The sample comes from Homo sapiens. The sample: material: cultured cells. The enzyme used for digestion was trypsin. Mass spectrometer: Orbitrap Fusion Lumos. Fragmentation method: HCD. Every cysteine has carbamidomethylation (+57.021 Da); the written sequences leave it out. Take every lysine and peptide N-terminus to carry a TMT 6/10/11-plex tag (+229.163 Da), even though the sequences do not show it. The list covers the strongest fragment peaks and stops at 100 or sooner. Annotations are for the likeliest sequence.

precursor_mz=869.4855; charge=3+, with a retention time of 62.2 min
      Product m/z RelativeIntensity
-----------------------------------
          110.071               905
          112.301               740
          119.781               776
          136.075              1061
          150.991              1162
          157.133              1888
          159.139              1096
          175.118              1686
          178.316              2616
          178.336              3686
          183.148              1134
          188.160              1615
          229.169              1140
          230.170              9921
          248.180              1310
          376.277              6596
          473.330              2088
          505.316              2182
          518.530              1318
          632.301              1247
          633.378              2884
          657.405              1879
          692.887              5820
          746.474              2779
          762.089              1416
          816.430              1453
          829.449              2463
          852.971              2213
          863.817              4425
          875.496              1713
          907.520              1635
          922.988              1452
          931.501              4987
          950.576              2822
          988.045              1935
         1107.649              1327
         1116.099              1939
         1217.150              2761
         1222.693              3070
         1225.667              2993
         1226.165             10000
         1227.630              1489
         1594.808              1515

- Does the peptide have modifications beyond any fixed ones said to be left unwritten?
  None.

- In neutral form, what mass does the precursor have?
  2605.435 Da, found by subtracting 1.00728 from the m/z and multiplying the difference by 3.

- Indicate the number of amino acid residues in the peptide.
  The peptide has 15 residues.

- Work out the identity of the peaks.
  376.277 (y1), 505.316 (y2), 633.378 (y3), 746.474 (y4), 875.496 (y5), 1222.693 (y8), 950.576 (b4), 692.887 (b7^2), 1116.099 (b14^2), 863.817 (parent-NH3^3), 136.075 (immonium Y), 230.170 (cleaved tag)

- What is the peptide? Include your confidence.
  FTKDRYDSFIELQEK
Confidence in the match: very high, 99%
Other contenders: -

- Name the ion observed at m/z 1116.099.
  You are looking at b14^2 at m/z 1116.099, which corresponds to the first 14 residues (FTKDRYDSFIELQE), charge 2+.

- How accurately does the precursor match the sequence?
  We calculate m/z 869.4860, so the error is -0.5 ppm.

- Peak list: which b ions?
  b4, b7 and b14.

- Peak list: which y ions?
  y1, y2, y3, y4, y5 and y8.